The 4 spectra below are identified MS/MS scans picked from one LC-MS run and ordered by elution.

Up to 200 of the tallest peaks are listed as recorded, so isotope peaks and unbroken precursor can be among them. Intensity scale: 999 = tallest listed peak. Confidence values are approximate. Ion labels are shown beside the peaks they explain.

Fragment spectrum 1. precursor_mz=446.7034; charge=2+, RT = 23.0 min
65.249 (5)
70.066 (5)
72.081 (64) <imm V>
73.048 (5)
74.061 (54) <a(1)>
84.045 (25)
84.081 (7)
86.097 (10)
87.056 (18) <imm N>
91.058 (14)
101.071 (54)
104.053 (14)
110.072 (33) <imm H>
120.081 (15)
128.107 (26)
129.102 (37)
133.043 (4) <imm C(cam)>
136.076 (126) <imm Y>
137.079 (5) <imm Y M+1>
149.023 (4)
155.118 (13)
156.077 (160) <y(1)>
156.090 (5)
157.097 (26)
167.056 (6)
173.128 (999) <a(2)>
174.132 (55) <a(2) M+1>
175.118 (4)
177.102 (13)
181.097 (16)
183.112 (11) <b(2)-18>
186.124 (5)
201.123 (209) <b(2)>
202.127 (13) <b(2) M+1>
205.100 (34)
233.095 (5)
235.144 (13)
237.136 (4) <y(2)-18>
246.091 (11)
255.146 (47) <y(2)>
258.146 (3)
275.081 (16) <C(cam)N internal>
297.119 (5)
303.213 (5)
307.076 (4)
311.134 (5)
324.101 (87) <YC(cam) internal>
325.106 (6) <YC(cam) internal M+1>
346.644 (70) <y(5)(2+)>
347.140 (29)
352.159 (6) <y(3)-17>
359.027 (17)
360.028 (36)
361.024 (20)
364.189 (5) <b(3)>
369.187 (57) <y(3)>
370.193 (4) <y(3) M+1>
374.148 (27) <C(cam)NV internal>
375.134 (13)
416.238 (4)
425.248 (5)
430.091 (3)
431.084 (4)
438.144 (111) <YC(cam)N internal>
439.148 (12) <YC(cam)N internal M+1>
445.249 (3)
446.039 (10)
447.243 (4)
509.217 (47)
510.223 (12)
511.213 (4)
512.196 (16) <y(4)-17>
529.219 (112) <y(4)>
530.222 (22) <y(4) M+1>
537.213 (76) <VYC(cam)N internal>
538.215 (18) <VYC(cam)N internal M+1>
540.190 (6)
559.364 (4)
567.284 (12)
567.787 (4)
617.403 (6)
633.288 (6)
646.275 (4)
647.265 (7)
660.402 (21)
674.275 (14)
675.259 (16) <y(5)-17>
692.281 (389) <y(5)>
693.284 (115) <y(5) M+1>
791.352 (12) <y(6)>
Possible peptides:
  TVYC(cam)NVH	99%

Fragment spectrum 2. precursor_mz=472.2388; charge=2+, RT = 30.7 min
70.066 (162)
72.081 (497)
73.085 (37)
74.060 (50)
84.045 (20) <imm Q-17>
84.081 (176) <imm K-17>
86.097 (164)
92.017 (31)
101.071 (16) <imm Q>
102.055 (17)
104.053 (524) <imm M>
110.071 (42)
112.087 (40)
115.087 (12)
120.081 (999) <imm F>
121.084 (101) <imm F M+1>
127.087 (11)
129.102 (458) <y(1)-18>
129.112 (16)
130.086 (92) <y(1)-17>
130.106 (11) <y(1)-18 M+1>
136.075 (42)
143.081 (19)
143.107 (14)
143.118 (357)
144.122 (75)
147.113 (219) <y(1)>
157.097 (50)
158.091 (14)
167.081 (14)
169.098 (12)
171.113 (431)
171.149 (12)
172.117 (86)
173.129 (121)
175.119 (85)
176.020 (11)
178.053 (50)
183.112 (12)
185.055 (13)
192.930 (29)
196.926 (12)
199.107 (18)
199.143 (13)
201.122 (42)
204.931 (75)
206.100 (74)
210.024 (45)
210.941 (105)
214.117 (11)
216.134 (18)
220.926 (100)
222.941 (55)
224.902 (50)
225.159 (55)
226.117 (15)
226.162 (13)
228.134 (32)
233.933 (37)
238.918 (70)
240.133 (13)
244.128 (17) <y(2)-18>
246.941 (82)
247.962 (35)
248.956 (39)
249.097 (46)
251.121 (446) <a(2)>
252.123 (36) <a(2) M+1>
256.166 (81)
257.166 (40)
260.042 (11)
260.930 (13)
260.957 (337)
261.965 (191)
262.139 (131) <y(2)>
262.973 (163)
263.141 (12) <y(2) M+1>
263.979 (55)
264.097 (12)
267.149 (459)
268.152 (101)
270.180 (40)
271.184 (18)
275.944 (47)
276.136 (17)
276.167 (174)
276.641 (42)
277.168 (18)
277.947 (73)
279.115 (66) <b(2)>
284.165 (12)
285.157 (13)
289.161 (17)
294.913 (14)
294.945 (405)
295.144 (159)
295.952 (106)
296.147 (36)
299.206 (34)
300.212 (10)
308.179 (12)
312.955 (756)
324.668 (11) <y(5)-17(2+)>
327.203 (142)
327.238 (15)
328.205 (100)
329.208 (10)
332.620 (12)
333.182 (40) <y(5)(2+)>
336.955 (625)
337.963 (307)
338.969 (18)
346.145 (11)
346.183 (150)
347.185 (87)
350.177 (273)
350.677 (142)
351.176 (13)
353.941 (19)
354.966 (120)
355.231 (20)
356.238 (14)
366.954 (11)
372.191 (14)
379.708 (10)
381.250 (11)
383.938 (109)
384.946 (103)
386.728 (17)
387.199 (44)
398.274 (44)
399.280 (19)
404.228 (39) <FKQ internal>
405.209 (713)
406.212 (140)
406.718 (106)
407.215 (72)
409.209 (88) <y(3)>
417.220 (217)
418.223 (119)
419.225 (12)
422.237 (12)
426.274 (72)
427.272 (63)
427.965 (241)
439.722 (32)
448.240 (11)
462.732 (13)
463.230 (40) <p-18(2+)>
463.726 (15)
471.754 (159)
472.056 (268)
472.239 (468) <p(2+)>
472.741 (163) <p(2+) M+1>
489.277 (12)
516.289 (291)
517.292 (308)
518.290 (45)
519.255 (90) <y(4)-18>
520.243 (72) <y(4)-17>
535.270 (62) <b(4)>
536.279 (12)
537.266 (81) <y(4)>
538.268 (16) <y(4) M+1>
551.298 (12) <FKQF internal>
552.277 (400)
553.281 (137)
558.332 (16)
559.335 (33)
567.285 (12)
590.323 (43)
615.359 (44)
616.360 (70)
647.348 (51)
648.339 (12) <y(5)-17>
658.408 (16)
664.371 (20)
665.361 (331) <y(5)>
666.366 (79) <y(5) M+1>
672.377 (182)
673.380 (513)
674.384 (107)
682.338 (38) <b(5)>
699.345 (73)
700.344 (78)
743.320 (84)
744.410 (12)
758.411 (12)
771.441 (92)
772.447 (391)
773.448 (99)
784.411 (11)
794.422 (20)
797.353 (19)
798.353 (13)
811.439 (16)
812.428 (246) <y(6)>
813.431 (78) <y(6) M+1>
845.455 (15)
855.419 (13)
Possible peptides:
  MFKQFN(deam)K	90%

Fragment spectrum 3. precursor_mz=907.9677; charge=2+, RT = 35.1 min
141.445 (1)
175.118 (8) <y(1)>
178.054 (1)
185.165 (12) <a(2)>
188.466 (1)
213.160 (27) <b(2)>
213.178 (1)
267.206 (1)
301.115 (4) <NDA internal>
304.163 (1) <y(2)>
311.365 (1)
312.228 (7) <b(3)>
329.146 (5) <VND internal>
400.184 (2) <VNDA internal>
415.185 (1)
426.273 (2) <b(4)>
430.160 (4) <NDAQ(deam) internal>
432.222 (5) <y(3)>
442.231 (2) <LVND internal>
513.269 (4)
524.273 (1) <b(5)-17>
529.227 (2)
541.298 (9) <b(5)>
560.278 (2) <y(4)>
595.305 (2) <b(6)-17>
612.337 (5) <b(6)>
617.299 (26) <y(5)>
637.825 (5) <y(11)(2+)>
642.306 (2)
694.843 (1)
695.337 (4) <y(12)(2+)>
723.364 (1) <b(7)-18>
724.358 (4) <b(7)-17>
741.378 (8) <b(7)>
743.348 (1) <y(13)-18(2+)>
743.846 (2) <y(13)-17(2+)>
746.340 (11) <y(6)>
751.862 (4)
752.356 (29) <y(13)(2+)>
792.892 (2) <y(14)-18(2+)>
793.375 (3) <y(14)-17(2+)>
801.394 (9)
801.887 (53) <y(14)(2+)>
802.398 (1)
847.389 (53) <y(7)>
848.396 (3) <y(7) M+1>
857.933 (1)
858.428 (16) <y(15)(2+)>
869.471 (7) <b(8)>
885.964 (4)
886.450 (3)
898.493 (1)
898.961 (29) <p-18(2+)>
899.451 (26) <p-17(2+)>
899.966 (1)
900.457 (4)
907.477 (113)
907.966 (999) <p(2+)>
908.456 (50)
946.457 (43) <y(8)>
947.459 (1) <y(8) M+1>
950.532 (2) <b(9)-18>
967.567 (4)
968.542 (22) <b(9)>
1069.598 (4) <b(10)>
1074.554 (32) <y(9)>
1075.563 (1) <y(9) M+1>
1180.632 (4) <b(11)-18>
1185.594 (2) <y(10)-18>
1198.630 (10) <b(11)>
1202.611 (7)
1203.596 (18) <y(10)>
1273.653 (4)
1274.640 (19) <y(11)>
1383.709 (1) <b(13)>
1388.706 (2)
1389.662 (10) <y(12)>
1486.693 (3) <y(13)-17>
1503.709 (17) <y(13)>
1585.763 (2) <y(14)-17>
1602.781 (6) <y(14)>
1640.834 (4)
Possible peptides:
  VLVNDAQ(deam)KVTEGQQER	99%

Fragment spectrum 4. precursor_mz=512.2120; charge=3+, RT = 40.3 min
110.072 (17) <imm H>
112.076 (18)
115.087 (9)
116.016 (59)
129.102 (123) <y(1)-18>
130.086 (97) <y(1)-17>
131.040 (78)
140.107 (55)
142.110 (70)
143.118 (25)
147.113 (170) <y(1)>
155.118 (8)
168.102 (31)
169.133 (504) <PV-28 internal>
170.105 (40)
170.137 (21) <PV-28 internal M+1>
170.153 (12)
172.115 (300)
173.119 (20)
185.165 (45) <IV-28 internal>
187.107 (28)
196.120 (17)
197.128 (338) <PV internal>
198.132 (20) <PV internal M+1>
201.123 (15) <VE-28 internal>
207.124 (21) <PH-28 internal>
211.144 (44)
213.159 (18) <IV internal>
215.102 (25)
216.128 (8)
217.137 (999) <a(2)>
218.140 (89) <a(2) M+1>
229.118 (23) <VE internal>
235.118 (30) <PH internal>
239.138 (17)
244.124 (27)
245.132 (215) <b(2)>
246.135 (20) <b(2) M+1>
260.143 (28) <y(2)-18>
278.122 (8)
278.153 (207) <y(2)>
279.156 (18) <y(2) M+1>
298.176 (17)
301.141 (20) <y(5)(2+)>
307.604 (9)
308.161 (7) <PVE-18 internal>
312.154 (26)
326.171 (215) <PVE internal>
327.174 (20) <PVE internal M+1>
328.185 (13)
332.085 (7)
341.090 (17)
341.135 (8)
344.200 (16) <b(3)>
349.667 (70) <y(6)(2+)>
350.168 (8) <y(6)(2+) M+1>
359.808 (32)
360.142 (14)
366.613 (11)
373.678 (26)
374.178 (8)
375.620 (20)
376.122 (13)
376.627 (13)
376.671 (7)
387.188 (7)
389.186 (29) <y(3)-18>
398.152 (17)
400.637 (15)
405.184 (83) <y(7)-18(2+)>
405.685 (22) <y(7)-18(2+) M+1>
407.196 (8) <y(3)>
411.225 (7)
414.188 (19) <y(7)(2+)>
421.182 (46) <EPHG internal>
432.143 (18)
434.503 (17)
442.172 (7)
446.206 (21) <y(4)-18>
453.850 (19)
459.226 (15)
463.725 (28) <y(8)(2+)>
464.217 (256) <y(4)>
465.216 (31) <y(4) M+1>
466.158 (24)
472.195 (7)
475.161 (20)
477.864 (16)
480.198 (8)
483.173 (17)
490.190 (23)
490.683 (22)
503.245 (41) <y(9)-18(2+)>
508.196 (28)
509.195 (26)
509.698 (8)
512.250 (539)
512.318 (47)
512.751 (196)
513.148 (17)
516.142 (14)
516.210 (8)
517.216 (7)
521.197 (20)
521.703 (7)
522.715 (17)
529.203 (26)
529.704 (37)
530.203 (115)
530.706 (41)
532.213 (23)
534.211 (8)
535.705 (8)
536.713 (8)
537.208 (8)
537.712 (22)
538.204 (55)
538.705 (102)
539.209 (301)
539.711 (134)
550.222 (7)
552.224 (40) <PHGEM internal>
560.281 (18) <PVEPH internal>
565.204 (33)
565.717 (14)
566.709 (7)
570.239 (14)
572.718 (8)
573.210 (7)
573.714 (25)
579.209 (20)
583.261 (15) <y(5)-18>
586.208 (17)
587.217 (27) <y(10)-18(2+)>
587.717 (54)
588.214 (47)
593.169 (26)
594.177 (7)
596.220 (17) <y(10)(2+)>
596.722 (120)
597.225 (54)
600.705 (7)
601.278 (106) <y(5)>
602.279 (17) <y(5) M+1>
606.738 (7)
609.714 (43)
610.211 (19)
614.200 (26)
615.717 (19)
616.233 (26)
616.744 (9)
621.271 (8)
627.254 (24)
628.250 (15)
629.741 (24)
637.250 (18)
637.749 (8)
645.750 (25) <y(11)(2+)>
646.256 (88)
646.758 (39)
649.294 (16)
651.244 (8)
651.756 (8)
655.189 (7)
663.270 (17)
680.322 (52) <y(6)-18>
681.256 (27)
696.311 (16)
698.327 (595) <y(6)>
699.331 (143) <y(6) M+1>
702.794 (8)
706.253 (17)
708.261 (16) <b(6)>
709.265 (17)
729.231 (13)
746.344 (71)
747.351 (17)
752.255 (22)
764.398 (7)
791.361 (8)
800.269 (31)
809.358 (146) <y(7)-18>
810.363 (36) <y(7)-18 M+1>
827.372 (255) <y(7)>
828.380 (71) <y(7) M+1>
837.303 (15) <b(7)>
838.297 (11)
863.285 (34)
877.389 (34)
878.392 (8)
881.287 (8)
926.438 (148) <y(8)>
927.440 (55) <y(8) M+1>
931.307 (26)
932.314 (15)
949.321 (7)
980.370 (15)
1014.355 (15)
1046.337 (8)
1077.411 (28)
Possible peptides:
  MIVDPVEPHGEMK, carrying an iron(III) ion in place of three protons (+52.911 Da) at an undetermined site	90%

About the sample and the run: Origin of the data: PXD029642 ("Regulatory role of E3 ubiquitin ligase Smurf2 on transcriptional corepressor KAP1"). Sample organism: Homo sapiens. Recorded for this sample: strain: HEK293T; material: cells; genotype: FLAG-KAP1 overexpression. Proteins were digested with trypsin. These are HCD spectra acquired on Q Exactive.